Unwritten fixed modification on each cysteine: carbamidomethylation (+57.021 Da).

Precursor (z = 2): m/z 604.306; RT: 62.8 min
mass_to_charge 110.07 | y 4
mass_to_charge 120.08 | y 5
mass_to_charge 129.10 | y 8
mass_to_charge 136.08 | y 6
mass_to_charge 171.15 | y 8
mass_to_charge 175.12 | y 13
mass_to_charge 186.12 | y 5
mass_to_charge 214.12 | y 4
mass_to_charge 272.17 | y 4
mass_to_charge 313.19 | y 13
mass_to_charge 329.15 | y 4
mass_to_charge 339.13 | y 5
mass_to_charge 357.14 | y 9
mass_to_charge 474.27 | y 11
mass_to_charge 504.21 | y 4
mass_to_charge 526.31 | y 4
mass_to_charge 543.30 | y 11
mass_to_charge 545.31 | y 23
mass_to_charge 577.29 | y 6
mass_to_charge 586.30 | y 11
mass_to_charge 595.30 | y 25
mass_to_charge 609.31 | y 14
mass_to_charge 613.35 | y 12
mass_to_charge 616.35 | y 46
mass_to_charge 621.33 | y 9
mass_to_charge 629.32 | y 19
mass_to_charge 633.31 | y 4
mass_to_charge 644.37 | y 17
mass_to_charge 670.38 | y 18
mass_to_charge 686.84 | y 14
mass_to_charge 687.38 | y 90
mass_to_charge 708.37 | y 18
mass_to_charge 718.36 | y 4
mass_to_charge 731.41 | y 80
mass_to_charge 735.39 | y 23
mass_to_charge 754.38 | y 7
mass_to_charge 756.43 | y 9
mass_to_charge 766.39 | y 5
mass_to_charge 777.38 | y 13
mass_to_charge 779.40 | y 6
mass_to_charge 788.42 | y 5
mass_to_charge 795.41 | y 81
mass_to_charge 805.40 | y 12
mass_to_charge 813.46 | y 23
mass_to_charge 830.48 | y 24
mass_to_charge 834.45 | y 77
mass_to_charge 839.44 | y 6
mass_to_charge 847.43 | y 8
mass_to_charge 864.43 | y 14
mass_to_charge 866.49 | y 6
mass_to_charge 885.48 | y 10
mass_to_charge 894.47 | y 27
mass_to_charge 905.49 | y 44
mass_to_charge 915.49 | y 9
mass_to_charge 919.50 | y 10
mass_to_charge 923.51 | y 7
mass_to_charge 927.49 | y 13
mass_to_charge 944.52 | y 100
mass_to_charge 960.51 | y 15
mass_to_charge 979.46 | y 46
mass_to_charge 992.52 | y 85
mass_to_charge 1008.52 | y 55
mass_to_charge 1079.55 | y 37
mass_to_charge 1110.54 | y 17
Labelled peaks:
175.12  y1 +R
474.27  y4 +GLE
545.31  y5 +A
616.35  y6 +A
687.38  y7 +A
834.45  y8 +F
905.49  y9 +A
992.52  y10 +S
1079.55  y11 +S
357.14  b4-NH3
504.21  b5-NH3
595.30  prec-H2O 2+
214.12  int. AAA
313.19  int. AAGL
120.08  immonium F
Matches:
1. QSSAFAAAGLER 0.99
Mods: none | Chemical formula: C51H82N16O18 | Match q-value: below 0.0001 | Neutral mass: 1206.597 Da

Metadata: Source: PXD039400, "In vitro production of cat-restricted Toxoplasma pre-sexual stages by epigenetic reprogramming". Organisms in this study: Homo sapiens and Toxoplasma gondii RH. Sample conditions: strain: RH AP2XII-1 mAID / AP2XI-2 mAID; material: infected human foreskin fibroblast cells; genotype: AP2XII-1 and AP2XI-2 conditional double knockdown (auxin-inducible degron); treatment: indole-3-acetic acid (AP2 depletion); time: 48 h; medium: DMEM with 10% fetal bovine serum. The protease here was trypsin. The mass spectrometer used for acquisition was Q Exactive HF.